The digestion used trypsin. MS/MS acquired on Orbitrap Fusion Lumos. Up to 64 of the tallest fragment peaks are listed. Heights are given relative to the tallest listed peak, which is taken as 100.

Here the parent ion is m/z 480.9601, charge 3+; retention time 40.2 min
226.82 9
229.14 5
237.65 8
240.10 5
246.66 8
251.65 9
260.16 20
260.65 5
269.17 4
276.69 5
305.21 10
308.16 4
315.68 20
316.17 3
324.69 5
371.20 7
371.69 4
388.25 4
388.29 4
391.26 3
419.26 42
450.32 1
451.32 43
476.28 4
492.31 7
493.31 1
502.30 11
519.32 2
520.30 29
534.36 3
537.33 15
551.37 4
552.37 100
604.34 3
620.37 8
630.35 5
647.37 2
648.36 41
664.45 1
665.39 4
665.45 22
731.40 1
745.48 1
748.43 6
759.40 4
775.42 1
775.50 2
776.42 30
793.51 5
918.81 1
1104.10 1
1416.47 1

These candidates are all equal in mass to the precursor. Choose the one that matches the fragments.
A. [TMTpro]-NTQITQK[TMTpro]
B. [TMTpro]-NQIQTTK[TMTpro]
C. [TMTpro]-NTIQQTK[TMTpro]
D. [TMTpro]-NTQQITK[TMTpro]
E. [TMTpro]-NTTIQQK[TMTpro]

Answer: D ([TMTpro]-NTQQITK[TMTpro]).

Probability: 99%
What each peak is:
276.69	y2²⁺
305.21	cleaved tag
388.25	y4-H2O²⁺
391.26	a1
419.26	b1
451.32	y1
492.31	a2
502.30	b2-H2O
520.30	b2
534.36	y2-H2O
552.37	y2
620.37	a3
630.35	b3-H2O
648.36	b3
665.45	y3
748.43	a4
759.40	b4-NH3
775.50	y4-H2O
776.42	b4
793.51	y4